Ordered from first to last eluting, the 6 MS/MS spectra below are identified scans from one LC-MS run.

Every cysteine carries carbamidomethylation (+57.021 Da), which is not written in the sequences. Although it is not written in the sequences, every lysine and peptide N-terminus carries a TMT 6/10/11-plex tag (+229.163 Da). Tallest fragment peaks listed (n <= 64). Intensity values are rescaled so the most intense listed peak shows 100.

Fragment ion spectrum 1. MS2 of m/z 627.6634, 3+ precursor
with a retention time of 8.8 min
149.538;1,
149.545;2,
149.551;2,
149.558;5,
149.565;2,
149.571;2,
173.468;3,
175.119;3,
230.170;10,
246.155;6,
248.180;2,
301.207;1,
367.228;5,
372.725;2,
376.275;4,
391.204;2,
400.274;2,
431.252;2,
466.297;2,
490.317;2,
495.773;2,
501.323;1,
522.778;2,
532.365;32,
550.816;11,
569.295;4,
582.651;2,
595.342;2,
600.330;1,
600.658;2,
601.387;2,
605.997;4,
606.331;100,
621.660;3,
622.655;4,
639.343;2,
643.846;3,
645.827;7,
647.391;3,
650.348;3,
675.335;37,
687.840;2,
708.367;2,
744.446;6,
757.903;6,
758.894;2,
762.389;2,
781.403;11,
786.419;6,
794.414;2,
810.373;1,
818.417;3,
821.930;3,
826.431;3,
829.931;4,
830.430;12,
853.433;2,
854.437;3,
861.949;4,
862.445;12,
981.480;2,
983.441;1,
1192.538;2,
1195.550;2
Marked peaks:
- 175.119: y1
- 246.155: y2
- 431.252: y5++
- 495.773: y6++
- 301.207: b1
- 400.274: b2
- 501.323: b3
- 818.417: b10++
- 606.331: p-CH4SO+++
- 621.660: p-H2O+++
- 230.170: cleaved tag
Potential peptides:
1. AVTM[+15.9949]NEEEKEAR: good
Chemical formula: C72[13C]8H135N19[15N]2O28S
Calculated mass: 1879.9715 Da
Taxon: Chaetomium thermophilum
Probable second peptide in the scan: HVEADAERPDGVK (3+, m/z 627.68): y1 376.275, b2 466.297, y3 532.365, b3 595.342, y4 647.391, y5 744.446, b5 781.403, b7 981.480

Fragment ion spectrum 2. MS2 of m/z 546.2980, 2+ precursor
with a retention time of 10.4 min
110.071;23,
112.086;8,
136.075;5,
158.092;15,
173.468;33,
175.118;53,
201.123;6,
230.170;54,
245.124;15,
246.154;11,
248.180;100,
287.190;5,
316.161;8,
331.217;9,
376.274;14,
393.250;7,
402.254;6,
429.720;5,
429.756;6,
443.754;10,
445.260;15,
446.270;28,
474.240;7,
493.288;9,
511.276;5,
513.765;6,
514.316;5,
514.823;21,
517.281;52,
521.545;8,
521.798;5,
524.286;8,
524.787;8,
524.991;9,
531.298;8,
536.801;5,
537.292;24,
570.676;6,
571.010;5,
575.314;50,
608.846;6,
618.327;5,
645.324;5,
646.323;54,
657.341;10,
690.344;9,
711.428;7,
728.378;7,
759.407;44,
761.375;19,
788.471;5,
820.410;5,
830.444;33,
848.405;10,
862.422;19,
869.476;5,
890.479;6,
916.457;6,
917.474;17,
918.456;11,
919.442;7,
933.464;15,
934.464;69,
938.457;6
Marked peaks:
- 175.118: y1
- 446.270: y4
- 575.314: y5
- 690.344: y6
- 761.375: y7
- 331.217: b1
- 402.254: b2
- 517.281: b3
- 646.323: b4
- 759.407: b5
- 830.444: b6
- 917.474: b7
- 158.092: y1-NH3
- 245.124: y2-NH3
- 316.161: y3-NH3
- 618.327: a4
- 537.292: p-H2O++
- 112.086: R-NH3 immonium
- 230.170: cleaved tag
Potential peptides:
1. TADELASR: firm
Chemical formula: C42[13C]4H79N12[15N]O17
Calculated mass: 1090.5821 Da
Taxon: Chaetomium thermophilum

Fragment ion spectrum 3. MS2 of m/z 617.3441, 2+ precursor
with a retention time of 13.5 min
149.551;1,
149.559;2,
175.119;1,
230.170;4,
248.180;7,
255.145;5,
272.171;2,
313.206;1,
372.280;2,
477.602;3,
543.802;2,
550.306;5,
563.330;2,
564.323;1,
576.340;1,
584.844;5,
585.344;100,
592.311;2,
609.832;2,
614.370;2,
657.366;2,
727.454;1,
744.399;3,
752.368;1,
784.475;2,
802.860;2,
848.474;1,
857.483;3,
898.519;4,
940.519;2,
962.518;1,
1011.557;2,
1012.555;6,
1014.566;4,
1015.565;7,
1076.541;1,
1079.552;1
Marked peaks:
- 175.119: y1
- 272.171: y2
- 657.366: y6
- 744.399: y7
- 857.483: y8
- 848.474: b6
- 962.518: b7
- 255.145: y2-NH3
- 614.370: b4-CH4SO
- 727.454: b5-CH4SO
- 784.475: b6-CH4SO
- 898.519: b7-CH4SO
- 585.344: p-CH4SO++
- 230.170: cleaved tag
Potential peptides:
1. M[+15.9949]LSTIGNPR: good
Chemical formula: C49[13C]4H93N14[15N]O16S
Calculated mass: 1232.6750 Da
Taxon: Chaetomium thermophilum

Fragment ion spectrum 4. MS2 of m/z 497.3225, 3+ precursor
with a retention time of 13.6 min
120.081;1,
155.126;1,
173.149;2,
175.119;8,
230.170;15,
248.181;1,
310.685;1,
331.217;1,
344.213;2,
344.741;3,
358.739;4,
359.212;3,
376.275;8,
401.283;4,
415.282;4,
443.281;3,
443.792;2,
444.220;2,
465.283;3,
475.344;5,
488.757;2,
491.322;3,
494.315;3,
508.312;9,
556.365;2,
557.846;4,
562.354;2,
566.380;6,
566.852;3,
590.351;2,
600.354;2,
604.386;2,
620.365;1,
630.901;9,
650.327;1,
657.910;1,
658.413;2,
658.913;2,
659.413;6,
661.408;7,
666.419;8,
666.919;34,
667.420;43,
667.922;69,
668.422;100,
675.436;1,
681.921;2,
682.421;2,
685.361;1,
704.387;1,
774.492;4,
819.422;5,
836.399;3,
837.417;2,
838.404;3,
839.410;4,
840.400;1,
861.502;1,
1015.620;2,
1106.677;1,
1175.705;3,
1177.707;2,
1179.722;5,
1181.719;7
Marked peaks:
- 376.275: y1
- 475.344: y2
- 604.386: y3
- 661.408: y4
- 774.492: y5
- 566.380: y6++
- 359.212: b1
- 358.739: b2++
- 415.282: b3++
- 443.792: b4++
- 1015.620: b5
- 508.312: b5++
- 557.846: b6++
- 331.217: a1
- 491.322: p-H2O+++
- 230.170: cleaved tag
Potential peptides:
1. EKLGEVK: good
Chemical formula: C59[13C]12H123N12[15N]3O18
Calculated mass: 1488.9484 Da
Taxon: Chaetomium thermophilum

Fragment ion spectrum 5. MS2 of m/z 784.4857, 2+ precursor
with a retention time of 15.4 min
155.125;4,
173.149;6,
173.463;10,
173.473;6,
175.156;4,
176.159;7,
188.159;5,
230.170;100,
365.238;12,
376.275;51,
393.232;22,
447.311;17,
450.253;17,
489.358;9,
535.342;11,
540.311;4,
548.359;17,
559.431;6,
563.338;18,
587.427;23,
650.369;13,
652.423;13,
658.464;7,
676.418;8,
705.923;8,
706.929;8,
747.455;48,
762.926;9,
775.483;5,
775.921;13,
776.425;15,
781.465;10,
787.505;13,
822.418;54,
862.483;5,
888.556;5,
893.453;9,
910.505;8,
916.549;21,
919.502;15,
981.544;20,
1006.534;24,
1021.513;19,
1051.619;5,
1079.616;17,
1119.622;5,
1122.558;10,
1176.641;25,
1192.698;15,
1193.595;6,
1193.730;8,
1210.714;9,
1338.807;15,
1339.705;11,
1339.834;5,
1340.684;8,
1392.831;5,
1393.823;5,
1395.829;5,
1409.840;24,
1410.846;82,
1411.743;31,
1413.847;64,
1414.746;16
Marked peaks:
- 376.275: y1
- 489.358: y2
- 652.423: y3
- 781.465: y4
- 910.505: y5
- 981.544: y6
- 587.427: b1
- 658.464: b2
- 787.505: b3
- 916.549: b4
- 1079.616: b5
- 540.311: b5++
- 1192.698: b6
- 559.431: a1
- 888.556: a4
- 1051.619: a5
- 775.483: p-H2O++
- 230.170: cleaved tag
Potential peptides:
1. KAEEYLK: firm
Chemical formula: C64[13C]12H125N12[15N]3O19
Calculated mass: 1566.9590 Da
Taxon: Chaetomium thermophilum
Probable second peptide in the scan: YGLSGDAQTAK (2+, m/z 784.94): y2 447.311, b2 450.253, y3 548.359, b3 563.338, b4 650.369, y4 676.418, y5 747.455, b6 822.418, y6 862.483, b7 893.453, y7 919.502, y8 1006.534, b8 1021.513, y9 1119.622, b9 1122.558, y10 1176.641, b10 1193.595

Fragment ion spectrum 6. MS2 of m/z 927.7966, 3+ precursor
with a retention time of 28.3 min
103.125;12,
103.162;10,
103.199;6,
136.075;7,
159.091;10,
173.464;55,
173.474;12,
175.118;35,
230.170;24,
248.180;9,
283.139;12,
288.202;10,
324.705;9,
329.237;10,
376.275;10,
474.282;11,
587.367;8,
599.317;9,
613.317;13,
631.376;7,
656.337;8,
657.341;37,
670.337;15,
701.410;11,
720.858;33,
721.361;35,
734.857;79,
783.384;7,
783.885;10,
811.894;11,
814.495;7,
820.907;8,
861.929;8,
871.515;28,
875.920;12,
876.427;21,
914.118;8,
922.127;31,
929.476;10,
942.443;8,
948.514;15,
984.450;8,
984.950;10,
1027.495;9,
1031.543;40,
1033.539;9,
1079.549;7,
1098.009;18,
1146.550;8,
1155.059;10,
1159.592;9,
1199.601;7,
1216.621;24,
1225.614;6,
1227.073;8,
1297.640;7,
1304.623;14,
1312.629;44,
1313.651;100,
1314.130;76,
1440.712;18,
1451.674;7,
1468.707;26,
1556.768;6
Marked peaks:
- 175.118: y1
- 288.202: y2
- 474.282: y3
- 587.367: y4
- 701.410: y5
- 814.495: y6
- 871.515: y7
- 1031.543: y8
- 1159.592: y9
- 1216.621: y10
- 657.341: y11++
- 1556.768: y14
- 1227.073: y21++
- 329.237: b1
- 324.705: b3++
- 1225.614: b8
- 613.317: b8++
- 670.337: b10++
- 1468.707: b11
- 734.857: b11++
- 783.384: b12++
- 811.894: b13++
- 875.920: b14++
- 984.450: b16++
- 1098.009: b18++
- 1199.601: y10-NH3
- 631.376: b3-NH3
- 948.514: b6-NH3
- 1079.549: b7-NH3
- 1451.674: b11-NH3
- 1440.712: a11
- 922.127: p-NH3+++
- 283.139: internal PGQ
- 136.075: Y immonium
- 159.091: W immonium
- 230.170: cleaved tag
- 783.885: b12++ iso1
- 876.427: b14++ iso1
- 984.950: b16++ iso1
Potential peptides:
1. VYRPYGMEGGEPGQCGLNLWIR: firm
Chemical formula: C121[13C]4H190N33[15N]O34S2
Calculated mass: 2780.3730 Da
Taxon: Chaetomium thermophilum

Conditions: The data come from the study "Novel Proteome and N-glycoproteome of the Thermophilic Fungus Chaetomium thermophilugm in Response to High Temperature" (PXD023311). The sample was obtained from Thermochaetoides thermophila. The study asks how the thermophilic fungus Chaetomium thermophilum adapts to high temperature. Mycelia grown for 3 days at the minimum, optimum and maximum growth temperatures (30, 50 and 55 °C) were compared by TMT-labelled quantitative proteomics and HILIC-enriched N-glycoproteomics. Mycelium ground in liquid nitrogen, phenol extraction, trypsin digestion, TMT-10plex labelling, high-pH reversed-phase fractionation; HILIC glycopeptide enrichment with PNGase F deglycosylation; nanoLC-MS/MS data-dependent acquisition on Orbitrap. Recorded for this sample: strain: CGMCC 3.17990; material: mycelium; medium: CCM medium; time: 3 days growth; temperature: 30, 50 and 55 °C mixed in one TMT set; fraction: 3. Digestion was done with trypsin. Spectra were acquired by HCD fragmentation; the instrument was Q Exactive Plus.